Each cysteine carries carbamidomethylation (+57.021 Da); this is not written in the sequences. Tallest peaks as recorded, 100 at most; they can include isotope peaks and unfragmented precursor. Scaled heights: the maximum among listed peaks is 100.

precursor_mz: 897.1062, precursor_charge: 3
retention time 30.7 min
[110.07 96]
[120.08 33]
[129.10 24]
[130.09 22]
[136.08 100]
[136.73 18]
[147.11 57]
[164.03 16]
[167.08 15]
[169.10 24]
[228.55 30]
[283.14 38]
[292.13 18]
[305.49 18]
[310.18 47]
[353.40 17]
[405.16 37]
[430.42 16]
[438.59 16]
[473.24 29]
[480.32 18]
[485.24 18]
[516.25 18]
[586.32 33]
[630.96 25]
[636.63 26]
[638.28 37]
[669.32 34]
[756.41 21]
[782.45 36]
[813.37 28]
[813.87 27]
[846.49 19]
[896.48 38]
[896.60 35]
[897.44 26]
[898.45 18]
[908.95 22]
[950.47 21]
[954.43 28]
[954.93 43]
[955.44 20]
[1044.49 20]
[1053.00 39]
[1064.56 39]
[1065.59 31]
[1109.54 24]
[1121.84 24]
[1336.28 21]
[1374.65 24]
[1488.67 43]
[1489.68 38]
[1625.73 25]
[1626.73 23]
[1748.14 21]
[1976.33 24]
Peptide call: CPFPSRPDNGFVNHPANPVLYYK, 0.90
Elemental formula: C124H177N33O33S
Precursor mass error: +2.2 ppm
Explained intensity: 56%
Neutral mass: 2688.297 Da
Order taken from the database: C1-F3, P4-F11, P15-N17, P18-V19
Labelled peaks:
- y1, 147.11
- y2, 310.18
- y3, 473.24
- y4, 586.32
- y6, 782.45
- y9, 1064.56
- b3, 405.16
- b11^2, 638.28
- b12, 1374.65
- b13, 1488.67
- b14, 1625.73
- b14^2, 813.37
- b17^2, 954.43
- y1-H2O, 129.10
- y1-NH3, 130.09
- int(PA), 169.10
- int(PAN), 283.14
- imm H, 110.07
- imm F, 120.08
- imm Y, 136.08
- b14^2 iso1, 813.87
- b17^2 iso1, 954.93
- b13 iso1, 1489.68
- b14 iso1, 1626.73

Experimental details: Digested with trypsin. Instrument for these spectra: Q Exactive.